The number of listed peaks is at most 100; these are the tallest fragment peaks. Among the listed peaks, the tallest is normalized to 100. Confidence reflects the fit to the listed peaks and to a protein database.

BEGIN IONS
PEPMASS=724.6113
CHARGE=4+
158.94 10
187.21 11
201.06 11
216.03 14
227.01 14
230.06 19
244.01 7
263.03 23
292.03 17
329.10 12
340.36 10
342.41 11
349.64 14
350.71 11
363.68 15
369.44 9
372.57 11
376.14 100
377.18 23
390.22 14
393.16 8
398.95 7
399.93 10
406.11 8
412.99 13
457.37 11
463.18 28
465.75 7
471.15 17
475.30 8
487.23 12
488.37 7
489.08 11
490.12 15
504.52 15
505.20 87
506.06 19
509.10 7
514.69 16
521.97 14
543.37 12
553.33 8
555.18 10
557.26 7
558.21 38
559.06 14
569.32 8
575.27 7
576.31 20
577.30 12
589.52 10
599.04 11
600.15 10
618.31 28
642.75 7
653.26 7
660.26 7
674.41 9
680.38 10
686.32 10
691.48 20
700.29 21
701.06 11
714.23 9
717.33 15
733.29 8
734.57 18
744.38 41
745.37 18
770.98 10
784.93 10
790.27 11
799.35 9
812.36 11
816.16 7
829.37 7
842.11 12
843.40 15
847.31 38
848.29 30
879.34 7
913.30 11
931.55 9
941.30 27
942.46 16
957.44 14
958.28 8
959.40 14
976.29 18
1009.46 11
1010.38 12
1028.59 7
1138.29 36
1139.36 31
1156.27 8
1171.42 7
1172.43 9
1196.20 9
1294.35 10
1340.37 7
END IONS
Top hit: (+229.16)-SGTT(+79.97)WVSQILDM(+15.99)IYQGGDLEK(+229.16)
Confidence: uncertain, 55%
Other contenders: (+229.16)-SGT(+79.97)TWVSQILDM(+15.99)IYQGGDLEK(+229.16) [outside chance, 25%]; (+229.16)-S(+79.97)GTTWVSQILDM(+15.99)IYQGGDLEK(+229.16) [outside chance, 10%]; (+229.16)-SGTTWVS(+79.97)QILDM(+15.99)IYQGGDLEK(+229.16) [outside chance, 5%]
Measured neutral mass: 2894.416 Da
Matched peaks (best match): y1 (376.14) | y2 (505.20) | b5-H3PO4 (744.38) | b4-H3PO4 (558.21) | y6 (847.31) | y8 (1138.29) | y3 (618.31) | b6 (941.30) | y1 13C (377.18) | y2 13C (506.06) | b5-H3PO4 13C (745.37) | b6 13C (942.46) | b6-H3PO4 (843.40) | y7-H2O (957.44) | b4-H3PO4 13C (559.06) | b7-H2O (1010.38) | y2-H2O (487.23) | a6 (913.30) | y5 (790.27) | imm(W) (158.94) | b19^2 (1196.20) | y4 (733.29) | y7-H2O 13C (958.28) | b8 (1156.27) | b3 (475.30) | b13^2 (879.34) | b10-H3PO4^2 (642.75) | y6-H2O (829.37) | b9-H3PO4 (1171.42)

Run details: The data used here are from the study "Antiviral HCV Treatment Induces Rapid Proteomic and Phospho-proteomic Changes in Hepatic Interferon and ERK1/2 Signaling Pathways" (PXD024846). Taxon: Homo sapiens. Conditions of this sample: material: liver biopsy; clinical group: chronic hepatitis C virus infection; treatment: before and after direct-acting antiviral therapy mixed in TMT plex. Tandem mass spectra were obtained on Orbitrap Fusion. The fragment scans are low resolution (about ±0.5 m/z).